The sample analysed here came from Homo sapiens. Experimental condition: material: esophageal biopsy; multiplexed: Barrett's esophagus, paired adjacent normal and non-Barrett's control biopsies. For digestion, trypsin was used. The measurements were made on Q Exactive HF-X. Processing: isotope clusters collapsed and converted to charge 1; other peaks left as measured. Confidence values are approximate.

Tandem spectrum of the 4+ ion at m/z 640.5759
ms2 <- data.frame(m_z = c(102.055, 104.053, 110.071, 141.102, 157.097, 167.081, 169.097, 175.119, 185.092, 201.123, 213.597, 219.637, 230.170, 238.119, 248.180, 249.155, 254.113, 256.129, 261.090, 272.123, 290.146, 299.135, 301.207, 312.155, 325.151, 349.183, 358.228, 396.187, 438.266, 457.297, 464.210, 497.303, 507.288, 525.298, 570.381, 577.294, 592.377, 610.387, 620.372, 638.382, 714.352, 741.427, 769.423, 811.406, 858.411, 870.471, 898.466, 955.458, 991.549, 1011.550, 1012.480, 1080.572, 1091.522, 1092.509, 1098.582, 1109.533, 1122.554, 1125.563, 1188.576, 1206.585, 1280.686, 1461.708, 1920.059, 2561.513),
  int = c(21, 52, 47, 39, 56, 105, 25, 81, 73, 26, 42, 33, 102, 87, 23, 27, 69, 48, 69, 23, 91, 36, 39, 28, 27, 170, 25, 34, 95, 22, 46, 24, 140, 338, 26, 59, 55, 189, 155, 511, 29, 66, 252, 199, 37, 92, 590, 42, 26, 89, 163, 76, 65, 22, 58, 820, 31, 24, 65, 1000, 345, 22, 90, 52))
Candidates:
1. [TMT6plex]-AHSLMELSPSAPPGGSPHLDSSR [near certain, 99%]
Modifications: a TMT 6/10/11-plex tag on the N-terminus; Calculated monoisotopic mass: 2558.2750 Da; Mass error: -0.2 ppm; Bonds covered: 18 of 22; Measured neutral mass: 2558.274 Da
Assignments: y12 at 1206.585, y11 at 1109.533, b6 at 898.466, b4 at 638.382, b3 at 525.298, b5 at 769.423, y7 at 811.406, a4 at 610.387, y3 at 349.183, y10 at 1012.480, b4-H2O at 620.372, b3-H2O at 507.288, int. SP-H2O at 167.081, whole tag at 230.170, b2 at 438.266, a6 at 870.471, b7 at 1011.550, int. PSA-H2O at 238.119, y1 at 175.119, b8-H2O at 1080.572, int. SP at 185.092, int. SPS-H2O at 254.113, int. ME at 261.090, a5 at 741.427, y11-H2O at 1091.522, y12-H2O at 1188.576, y5 at 577.294, b8 at 1098.582, int. SP-CO at 157.097, immonium M at 104.053, int. PSA at 256.129, immonium H at 110.071, y4 at 464.210, y9 at 955.458, b1 at 301.207, int. AP-CO at 141.102, int. PGGS at 299.135, int. PPGGS at 396.187, b2^2 at 219.637, y6 at 714.352, int. SL at 201.123, int. AP at 169.097, a3 at 497.303, int. SPS at 272.123, y15 at 1461.708, y11-NH3 at 1092.509, immonium E at 102.055